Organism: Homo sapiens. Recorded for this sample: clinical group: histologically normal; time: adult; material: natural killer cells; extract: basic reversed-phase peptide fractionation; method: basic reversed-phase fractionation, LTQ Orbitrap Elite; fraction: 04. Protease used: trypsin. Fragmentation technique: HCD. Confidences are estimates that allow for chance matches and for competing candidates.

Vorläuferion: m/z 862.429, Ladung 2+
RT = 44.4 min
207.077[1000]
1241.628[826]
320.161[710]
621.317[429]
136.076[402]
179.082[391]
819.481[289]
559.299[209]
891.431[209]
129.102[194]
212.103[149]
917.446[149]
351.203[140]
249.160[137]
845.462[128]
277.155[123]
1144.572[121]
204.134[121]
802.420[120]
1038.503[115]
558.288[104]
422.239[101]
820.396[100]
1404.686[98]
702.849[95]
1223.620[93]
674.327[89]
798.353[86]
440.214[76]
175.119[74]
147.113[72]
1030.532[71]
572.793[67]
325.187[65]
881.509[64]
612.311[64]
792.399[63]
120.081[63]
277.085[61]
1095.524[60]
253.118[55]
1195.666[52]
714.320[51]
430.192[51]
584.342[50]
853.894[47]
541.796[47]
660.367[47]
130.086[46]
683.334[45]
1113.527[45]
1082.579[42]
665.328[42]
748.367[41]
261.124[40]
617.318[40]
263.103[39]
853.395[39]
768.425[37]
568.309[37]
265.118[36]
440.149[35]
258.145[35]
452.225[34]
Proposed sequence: [+43.0058]-YLYPNIDKDHAFGK (near certain, 99%)
Chemical formula: C80H114N20O23
Theoretical neutral mass: 1722.8366 Da
Share of listed intensity explained: 75%
Cleavages seen: 13 of 13
From protein: Signal transducer and activator of transcription 1-alpha/beta (STAT1, P42224)
Residues: 666-679
Species: Homo sapiens
Precursor neutral mass: 1722.843 Da
Order taken from the database: none
Peak identities: 147.11 -> y(1), 204.13 -> y(2), 351.20 -> y(3), 422.24 -> y(4), 559.30 -> y(5), 674.33 -> y(6), 802.42 -> y(7), 917.45 -> y(8), 1030.53 -> y(9), 1144.57 -> y(10), 572.79 -> y(10)++, 1241.63 -> y(11), 621.32 -> y(11)++, 1404.69 -> y(12), 702.85 -> y(12)++, 207.08 -> b(1), 320.16 -> b(2), 129.10 -> y(1)-H2O, 130.09 -> y(1)-NH3, 1223.62 -> y(11)-H2O, 612.31 -> y(11)-H2O++, 179.08 -> a(1), 212.10 -> internal PN, 249.16 -> internal LY-CO, 261.12 -> internal YP, 277.16 -> internal LY, 325.19 -> internal PNI, 440.21 -> internal PNID, 452.23 -> internal KDHA, 568.31 -> internal PNIDK, 683.33 -> internal PNIDKD, 120.08 -> imm(F), 136.08 -> imm(Y)